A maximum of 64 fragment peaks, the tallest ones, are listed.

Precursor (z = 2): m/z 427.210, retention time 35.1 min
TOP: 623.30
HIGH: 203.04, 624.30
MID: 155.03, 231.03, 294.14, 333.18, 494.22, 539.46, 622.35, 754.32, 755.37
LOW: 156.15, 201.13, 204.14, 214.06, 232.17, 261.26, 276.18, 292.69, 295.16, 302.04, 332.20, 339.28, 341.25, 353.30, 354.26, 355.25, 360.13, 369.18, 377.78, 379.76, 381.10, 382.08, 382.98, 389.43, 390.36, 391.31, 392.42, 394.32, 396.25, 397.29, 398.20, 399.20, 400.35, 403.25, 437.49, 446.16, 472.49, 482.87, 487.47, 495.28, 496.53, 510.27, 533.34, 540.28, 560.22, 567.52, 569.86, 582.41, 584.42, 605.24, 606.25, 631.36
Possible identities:
- VMEAEFK (95%)
Elemental formula: C38H60N8O12S; Monoisotopic mass: 852.4051 Da; Share of listed intensity explained: 66%; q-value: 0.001; Species: Trypanosoma cruzi; Residues whose order the peaks leave open: A4-E5, F6-K7
Fragment assignments: y2 = 294.14 | y4 = 494.22 | y5 = 623.30 | y6 = 754.32 | y6 2+ = 377.78 | b2 = 231.03 | b3 = 360.13 | b5 = 560.22 | y5-H2O = 605.24 | a2 = 203.04 | a4 = 403.25 | y4 isotope = 495.28 | y5 isotope = 624.30 | y6 isotope = 755.37

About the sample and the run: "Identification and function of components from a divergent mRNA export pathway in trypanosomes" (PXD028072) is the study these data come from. Sample species: Trypanosoma cruzi Dm28c. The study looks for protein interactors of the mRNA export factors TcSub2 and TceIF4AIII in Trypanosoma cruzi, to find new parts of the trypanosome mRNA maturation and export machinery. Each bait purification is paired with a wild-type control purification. Sample details: strain: Dm28c; genotype: wild type. The protease used was trypsin. Instrument = LTQ Orbitrap XL ETD. Fragment tolerance: 0.5 m/z.